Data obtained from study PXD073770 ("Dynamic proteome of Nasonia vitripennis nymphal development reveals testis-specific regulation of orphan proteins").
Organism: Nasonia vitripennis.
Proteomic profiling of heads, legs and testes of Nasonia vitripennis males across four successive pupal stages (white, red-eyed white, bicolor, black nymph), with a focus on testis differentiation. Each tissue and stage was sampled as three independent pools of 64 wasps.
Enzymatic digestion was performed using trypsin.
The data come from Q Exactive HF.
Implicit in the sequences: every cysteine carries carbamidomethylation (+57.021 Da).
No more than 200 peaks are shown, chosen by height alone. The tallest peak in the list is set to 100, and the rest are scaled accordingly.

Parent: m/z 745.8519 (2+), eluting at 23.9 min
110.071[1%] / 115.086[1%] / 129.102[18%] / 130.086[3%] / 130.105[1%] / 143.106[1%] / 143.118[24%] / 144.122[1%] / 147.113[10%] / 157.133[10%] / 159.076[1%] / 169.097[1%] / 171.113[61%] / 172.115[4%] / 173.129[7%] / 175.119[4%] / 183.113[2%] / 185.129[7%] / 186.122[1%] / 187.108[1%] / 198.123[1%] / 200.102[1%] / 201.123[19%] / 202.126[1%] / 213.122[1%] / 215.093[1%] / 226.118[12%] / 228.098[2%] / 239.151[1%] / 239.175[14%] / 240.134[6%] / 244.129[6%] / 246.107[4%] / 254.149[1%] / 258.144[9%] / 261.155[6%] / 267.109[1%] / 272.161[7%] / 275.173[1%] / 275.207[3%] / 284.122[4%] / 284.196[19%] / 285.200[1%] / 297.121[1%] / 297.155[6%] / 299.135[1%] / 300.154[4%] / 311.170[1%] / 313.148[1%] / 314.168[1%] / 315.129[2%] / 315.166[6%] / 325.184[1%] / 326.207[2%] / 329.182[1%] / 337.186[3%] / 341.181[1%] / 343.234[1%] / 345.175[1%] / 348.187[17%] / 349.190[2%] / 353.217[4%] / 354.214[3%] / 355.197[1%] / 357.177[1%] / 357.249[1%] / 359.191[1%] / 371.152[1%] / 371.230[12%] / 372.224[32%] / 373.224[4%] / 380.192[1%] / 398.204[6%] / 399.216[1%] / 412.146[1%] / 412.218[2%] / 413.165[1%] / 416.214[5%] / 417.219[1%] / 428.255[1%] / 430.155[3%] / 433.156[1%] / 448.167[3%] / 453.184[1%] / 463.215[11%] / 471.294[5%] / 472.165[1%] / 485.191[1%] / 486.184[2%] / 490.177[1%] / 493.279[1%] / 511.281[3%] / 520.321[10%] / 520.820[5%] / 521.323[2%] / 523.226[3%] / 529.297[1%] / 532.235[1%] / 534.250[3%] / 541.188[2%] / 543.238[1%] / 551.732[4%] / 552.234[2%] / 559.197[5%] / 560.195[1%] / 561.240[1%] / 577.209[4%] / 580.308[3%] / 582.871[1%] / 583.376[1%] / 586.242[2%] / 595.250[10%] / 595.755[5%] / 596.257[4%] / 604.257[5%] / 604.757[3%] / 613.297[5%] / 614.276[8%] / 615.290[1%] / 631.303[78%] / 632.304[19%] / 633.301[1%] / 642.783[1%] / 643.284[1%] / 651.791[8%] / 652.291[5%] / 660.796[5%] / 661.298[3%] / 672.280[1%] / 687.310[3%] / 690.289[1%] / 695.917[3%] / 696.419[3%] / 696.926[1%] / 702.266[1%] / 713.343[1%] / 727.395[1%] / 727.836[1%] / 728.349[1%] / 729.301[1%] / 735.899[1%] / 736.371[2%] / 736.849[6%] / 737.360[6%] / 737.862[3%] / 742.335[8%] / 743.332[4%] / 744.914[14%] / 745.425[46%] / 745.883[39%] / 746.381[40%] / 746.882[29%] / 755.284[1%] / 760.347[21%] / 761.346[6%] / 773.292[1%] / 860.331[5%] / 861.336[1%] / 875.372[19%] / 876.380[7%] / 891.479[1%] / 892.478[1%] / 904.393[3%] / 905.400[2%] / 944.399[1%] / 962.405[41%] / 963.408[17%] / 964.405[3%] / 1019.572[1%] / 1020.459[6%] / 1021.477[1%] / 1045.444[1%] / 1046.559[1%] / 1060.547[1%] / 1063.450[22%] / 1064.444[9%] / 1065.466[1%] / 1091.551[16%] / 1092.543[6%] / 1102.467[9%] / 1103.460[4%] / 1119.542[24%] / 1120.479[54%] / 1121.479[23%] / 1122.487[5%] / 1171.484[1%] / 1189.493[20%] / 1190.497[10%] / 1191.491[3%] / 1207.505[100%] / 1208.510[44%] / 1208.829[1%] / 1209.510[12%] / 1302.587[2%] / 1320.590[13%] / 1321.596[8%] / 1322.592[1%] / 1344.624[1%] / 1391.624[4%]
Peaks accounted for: [(147.11, "y1"), (261.16, "y2"), (348.19, "y3"), (463.22, "y4"), (534.25, "y5"), (631.30, "y6"), (760.35, "y7"), (875.37, "y8"), (962.41, "y9"), (1063.45, "y10"), (532.24, "y10^2+"), (1120.48, "y11"), (1207.51, "y12"), (604.26, "y12^2+"), (1320.59, "y13"), (660.80, "y13^2+"), (1391.62, "y14"), (171.11, "b2"), (284.20, "b3"), (371.23, "b4"), (529.30, "b6"), (129.10, "y1-18"), (130.09, "y1-17"), (244.13, "y2-17"), (613.30, "y6-18"), (614.28, "y6-17"), (742.34, "y7-18"), (944.40, "y9-18"), (1045.44, "y10-18"), (523.23, "y10-18^2+"), (1102.47, "y11-18"), (551.73, "y11-18^2+"), (1189.49, "y12-18"), (595.25, "y12-18^2+"), (1302.59, "y13-18"), (651.79, "y13-18^2+"), (687.31, "y14-18^2+"), (353.22, "b4-18"), (511.28, "b6-18"), (713.34, "b8-18"), (143.12, "a2"), (343.23, "a4"), (736.85, "precursor-18^2+"), (157.13, "AI-28 internal"), (159.08, "GT internal"), (169.10, "PA internal"), (173.13, "IS-28 internal"), (183.11, "IS-18 internal"), (185.13, "AI internal"), (201.12, "IS internal"), (228.10, "SGT-18 internal"), (240.13, "ISG-18 internal"), (246.11, "SGT internal"), (254.15, "AIS-18 internal"), (258.14, "ISG internal"), (272.16, "AIS internal"), (284.12, "PAD internal"), (329.18, "AISG internal"), (359.19, "ISGT internal"), (413.17, "DEPA internal"), (433.16, "TSDE internal"), (130.11, "y1-18 13C"), (144.12, "a2 13C"), (172.12, "b2 13C"), (202.13, "IS internal 13C"), (285.20, "b3 13C"), (349.19, "y3 13C"), (552.23, "y11-18^2+ 13C"), (595.76, "y12-18^2+ 13C"), (596.26, "y12-18^2+ 13C2"), (604.76, "y12^2+ 13C"), (632.30, "y6 13C"), (652.29, "y13-18^2+ 13C"), (661.30, "y13^2+ 13C"), (743.33, "y7-18 13C"), (761.35, "y7 13C"), (876.38, "y8 13C"), (963.41, "y9 13C"), (964.41, "y9 13C2"), (1064.44, "y10 13C"), (1121.48, "y11 13C"), (1122.49, "y11 13C2"), (1190.50, "y12-18 13C"), (1191.49, "y12-18 13C2"), (1208.51, "y12 13C"), (1209.51, "y12 13C2"), (1321.60, "y13 13C"), (1322.59, "y13 13C2")]
Candidate: VAISGTSDEPADSNK
Confidence: firm, 99%
PTMs: none; Calculated monoisotopic mass: 1489.6896 Da; Precursor error: -0.3 ppm; Share of listed intensity explained: 66%; Cleavages seen: 14 of 14; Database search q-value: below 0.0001; Observed mass: 1489.689 Da